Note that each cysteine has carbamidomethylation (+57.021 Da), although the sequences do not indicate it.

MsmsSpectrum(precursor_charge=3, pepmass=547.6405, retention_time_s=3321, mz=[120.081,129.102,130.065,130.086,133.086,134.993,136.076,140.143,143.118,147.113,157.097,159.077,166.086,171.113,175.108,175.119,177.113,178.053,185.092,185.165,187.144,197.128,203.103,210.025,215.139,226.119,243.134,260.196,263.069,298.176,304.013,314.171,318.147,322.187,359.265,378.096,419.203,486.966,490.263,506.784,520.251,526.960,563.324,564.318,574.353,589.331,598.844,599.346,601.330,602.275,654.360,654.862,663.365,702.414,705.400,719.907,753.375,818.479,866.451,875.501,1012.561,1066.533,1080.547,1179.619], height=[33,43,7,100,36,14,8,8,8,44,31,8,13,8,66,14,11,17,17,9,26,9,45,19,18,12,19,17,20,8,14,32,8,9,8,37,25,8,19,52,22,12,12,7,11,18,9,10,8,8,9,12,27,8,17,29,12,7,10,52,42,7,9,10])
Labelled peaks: 147.113 y1, 260.196 y2, 359.265 y3, 574.353 y5, 705.400 y6, 818.479 y7, 875.501 y8, 1012.561 y9, 506.784 y9(2+), 563.324 y10(2+), 598.844 y11(2+), 663.365 y12(2+), 719.907 y13(2+), 203.103 b2, 129.102 y1-18, 130.086 y1-17, 654.360 y12-18(2+), 185.092 b2-18, 298.176 b3-18, 175.108 a2, 143.118 int GL-28, 171.113 int GL, 187.144 int TI-28, 197.128 int TI-18, 215.139 int TI, 243.134 int IE, 314.171 int IEA, 322.187 int AIH, 599.346 y11(2+)+i, 654.862 y12-18(2+)+i
First choice: TTIEAIHGLMSQVIK, 99%
Modified residues: none
Precursor error: +1.8 ppm
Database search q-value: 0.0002
Protein: COP9 signalosome complex subunit 5 (COPS5, Q92905)
Residues: 310-324
Observed mass: 1639.900 Da

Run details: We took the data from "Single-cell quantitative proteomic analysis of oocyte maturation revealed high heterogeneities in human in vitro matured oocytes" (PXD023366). The sample derives from Homo sapiens. Sample details: material: oocyte (single cell); time: germinal vesicle stage; treatment: none (immature). Protease for the digest: trypsin. The peptide ions were fragmented by HCD; the mass spectrometer was Q Exactive HF.